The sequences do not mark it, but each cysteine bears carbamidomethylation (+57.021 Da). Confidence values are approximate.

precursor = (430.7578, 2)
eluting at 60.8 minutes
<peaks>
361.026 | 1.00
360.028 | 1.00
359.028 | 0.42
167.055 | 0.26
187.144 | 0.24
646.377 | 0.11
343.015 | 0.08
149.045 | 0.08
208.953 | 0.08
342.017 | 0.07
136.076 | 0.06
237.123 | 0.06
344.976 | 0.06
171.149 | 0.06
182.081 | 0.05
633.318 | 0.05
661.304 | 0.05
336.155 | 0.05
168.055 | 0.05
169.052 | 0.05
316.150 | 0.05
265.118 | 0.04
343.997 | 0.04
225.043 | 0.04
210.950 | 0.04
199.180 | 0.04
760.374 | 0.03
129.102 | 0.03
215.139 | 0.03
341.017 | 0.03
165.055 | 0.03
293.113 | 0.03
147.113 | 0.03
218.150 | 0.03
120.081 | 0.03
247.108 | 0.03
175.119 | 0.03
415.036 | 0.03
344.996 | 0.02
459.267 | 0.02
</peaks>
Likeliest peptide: TLSDLLAK - 90%
Backbone bonds with an ion: 3 of 7 | Protein match: Uncharacterized protein (A0A0F7SHP9) | Residues: 8-15 | Protein's organism: Phaffia rhodozyma | Precursor neutral mass: 859.501 Da
Fragment annotation: y1 = 147.113; y2 = 218.150; y6 = 646.377; b2 = 215.139; y1-H2O = 129.102; a2 = 187.144

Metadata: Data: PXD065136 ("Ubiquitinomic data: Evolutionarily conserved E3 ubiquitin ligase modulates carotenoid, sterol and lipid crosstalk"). Species of origin: Phaffia rhodozyma. Sample details: strain: CBS 6938; material: cells; time: 12 h culture; extract: K-ε-GG ubiquitin remnant peptide enrichment. The protease here was trypsin. Fragmentation by HCD; spectra measured on Q Exactive HF-X.